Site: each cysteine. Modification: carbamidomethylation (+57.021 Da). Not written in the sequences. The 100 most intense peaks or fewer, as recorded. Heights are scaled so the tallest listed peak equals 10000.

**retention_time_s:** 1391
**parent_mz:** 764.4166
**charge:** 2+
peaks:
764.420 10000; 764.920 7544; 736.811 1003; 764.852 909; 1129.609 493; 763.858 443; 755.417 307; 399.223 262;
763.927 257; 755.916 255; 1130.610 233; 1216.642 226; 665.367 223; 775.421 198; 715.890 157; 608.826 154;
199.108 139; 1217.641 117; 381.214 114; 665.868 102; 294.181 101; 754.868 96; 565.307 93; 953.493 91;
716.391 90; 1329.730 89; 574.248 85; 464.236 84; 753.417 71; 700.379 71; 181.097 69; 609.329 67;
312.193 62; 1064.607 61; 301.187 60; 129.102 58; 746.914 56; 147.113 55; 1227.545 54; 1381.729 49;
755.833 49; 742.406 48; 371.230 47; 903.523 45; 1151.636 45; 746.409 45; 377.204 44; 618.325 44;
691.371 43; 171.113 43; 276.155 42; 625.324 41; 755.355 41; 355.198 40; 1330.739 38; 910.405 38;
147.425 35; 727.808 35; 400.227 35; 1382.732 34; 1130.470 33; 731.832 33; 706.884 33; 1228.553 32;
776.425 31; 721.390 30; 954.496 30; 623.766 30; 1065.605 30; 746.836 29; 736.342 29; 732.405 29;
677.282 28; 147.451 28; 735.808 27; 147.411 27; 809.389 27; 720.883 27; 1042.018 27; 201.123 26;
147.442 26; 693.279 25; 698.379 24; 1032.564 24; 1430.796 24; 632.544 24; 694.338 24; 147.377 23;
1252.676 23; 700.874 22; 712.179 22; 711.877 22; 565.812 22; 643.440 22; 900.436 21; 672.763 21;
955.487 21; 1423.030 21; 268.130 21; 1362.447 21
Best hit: PTISPEKPTISTEK
Estimated confidence: very high, 99%
Next best: none
Modifications: none
Elemental formula: C67H114N16O24
Theoretical neutral mass: 1526.8192 Da
Precursor mass error: -0.4 ppm
Explained intensity: 84%
Backbone bonds with an ion: 11 of 13
Precursor neutral mass: 1526.819 Da
Labelled peaks:
129.10	y1-H2O
147.11	y1
171.11	a2
181.10	b2-H2O
199.11	b2
201.12	int. IS
276.16	y2
294.18	b3-H2O
312.19	b3
355.20	int. PEK
371.23	a4
377.20	y3
381.21	b4-H2O
399.22	b4
400.23	b4+i
464.24	y4
565.31	y10(2+)
565.81	y10(2+)+i
608.83	y11(2+)
609.33	y11(2+)+i
618.33	b12-NH3(2+)
625.32	b6
665.37	y12(2+)
665.87	y12(2+)+i
691.37	b13(2+)
706.88	y13-H2O(2+)
715.89	y13(2+)
716.39	y13(2+)+i
753.42	b7
755.42	precursor-H2O(2+)
755.92	precursor-H2O(2+)+i
764.42	precursor(2+)
764.92	precursor(2+)+i
775.42	y7
776.43	y7+i
903.52	y8
1032.56	y9
1064.61	b10
1065.61	b10+i
1129.61	y10
1130.61	y10+i
1151.64	b11
1216.64	y11
1217.64	y11+i
1252.68	b12
1329.73	y12
1330.74	y12+i
1381.73	b13
1382.73	b13+i
1430.80	y13

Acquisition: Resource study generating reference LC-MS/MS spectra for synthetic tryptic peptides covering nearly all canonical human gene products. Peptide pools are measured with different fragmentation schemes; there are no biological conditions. Recorded for this sample: run type: standard. The data were collected using HCD fragmentation. The peptides are synthetic standards.